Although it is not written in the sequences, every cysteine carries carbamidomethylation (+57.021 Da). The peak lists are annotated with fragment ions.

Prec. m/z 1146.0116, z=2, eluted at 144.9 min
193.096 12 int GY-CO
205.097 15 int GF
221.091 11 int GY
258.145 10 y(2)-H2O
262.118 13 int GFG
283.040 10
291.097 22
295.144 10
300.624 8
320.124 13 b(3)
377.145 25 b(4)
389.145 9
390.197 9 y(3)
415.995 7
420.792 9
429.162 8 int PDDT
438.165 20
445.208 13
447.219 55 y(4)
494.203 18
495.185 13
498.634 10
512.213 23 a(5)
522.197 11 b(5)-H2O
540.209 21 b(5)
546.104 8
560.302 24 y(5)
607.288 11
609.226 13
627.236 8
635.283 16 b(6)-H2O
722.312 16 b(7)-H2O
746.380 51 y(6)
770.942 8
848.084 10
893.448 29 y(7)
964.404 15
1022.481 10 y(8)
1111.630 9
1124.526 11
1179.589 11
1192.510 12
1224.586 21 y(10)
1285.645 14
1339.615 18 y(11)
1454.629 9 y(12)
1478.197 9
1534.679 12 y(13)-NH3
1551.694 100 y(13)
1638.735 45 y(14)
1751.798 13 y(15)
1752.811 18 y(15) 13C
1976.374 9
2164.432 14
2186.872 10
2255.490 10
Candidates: {"N(+0.98)GFGYLSPDDTTEFWLGNEK": "98%"}
Mods: deamidation on N1; Elemental formula: C104H143N23O36; Mass error: +0.9 ppm; Explained intensity: 65%; Bond coverage: 14 of 19; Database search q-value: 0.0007; Source protein: Fibrinogen gamma chain (FGG, A0A671YIN0); Position in protein: 235-254; Organism: Sparus aurata; Measured neutral mass: 2290.009 Da; Residues whose order the peaks leave open: N1-F3, N18-K20

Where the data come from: The biological material was derived from Sparus aurata. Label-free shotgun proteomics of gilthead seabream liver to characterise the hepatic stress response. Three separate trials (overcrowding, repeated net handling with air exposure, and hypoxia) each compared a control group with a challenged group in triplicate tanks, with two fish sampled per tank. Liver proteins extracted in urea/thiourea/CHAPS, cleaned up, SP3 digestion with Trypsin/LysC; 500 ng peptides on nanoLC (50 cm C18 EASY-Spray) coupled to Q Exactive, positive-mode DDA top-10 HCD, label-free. Conditions of this sample: material: liver; trial: net handling; time: 45 days. Digestion: trypsin. Instrument = Q Exactive.